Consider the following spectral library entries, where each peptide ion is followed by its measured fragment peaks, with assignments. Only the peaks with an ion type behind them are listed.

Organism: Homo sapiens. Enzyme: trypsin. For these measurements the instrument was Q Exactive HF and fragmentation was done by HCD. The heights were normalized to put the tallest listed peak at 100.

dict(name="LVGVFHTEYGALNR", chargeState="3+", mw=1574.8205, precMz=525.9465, peaks=[(120.081,100,"Imm-F"),(185.164,65,"a2"),(923.455,54,"y8"),(110.071,35,"Imm-H"),(682.840,25,"y12^2+ isotope"),(682.337,23,"y12^2+"),(822.409,23,"y7"),(521.755,22,"y9-H2O^2+"),(693.364,21,"y6"),(530.761,17,"y9^2+"),(285.134,17,"int. FH"),(1060.514,17,"y9"),(213.159,15,"b2"),(673.836,14,"y12-H2O^2+ isotope"),(604.295,14,"y10^2+"),(673.336,13,"y12-H2O^2+"),(530.306,13,"y5")])
Confidence in the match: 99%

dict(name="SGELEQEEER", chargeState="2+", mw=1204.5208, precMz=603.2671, peaks=[(274.103,100,"b3"),(819.346,94,"y6"),(102.055,74,"Imm-E"),(690.304,67,"y5"),(145.061,65,"b2"),(932.432,51,"y7"),(86.097,44,"Imm-L/I"),(175.119,43,"y1"),(562.246,34,"y4"),(187.071,29,"int. GE"),(304.161,27,"y2"),(84.045,24,"Imm-E-H2O"),(243.133,24,"int. EL"),(215.139,20,"int. EL-CO"),(117.066,20,"a2"),(433.206,18,"y3"),(673.276,15,"y5-NH3"),(801.340,13,"y6-H2O"),(672.293,12,"y5-H2O"),(387.186,12,"b4"),(159.076,11,"int. GE-CO"),(246.107,10,"a3"),(258.108,9,"int. EQ"),(256.091,9,"b3-H2O"),(544.234,8,"y4-H2O"),(101.071,8,"Imm-Q"),(112.087,7,"Imm-R-NH3")])
Confidence in the match: 99%